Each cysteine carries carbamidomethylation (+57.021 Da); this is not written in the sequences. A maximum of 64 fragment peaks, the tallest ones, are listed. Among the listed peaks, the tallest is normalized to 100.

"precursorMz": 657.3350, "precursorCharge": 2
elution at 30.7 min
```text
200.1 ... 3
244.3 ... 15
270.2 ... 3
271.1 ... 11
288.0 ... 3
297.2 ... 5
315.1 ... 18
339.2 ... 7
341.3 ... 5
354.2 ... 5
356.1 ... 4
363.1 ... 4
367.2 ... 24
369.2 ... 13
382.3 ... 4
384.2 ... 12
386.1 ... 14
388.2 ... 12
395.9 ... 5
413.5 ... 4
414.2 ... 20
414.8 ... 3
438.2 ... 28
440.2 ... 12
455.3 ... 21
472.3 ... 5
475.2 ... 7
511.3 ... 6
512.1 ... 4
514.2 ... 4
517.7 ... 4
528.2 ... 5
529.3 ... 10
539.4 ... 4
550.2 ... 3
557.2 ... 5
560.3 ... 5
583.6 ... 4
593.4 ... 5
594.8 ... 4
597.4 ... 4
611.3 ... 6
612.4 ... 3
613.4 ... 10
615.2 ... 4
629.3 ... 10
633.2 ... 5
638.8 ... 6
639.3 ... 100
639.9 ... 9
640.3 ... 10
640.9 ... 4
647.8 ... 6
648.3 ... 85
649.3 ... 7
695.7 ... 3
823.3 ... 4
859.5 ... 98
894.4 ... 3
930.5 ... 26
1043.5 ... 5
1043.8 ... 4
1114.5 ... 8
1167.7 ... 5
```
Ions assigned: b2+ at 200.1; b3+ at 271.1; a4+ at 356.1; b4-NH3+ at 367.2; b4+ at 384.2; y4+ at 388.2; b5-NH3+ at 438.2; b5+ at 455.3; y5+ at 475.2; y6-H2O+ at 528.2; y6-NH3+ at 529.3; y13++ at 593.4; y7-H2O+ at 615.2; p-H2O++ at 648.3; y9+ at 859.5; y10+ at 930.5; y11+ at 1043.5; y12+ at 1114.5
Top hit: QAALAPESASPSGK [0.99]
PTMs: none
Chemical formula: C55H92N16O21
Error: -5.2 ppm
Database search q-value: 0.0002
Protein match: Calponin-homology (CH) domain-containing protein (AB1Y20_010814, A0AB34ISG1)
Taxon: Prymnesium parvum
Neutral mass: 1312.655 Da
Residues whose order the peaks leave open: P6-A9, P11-K14

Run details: The specimen is from Prymnesium parvum. Conditions of this sample: strain: 12B1; material: lyophilized cell pellet; extract: tryptic peptides (urea/SDS lysate). Enzyme used for proteolysis: trypsin. Data were collected with CID fragmentation on Orbitrap Fusion. Fragments were measured at unit resolution, so match them within 0.5 m/z.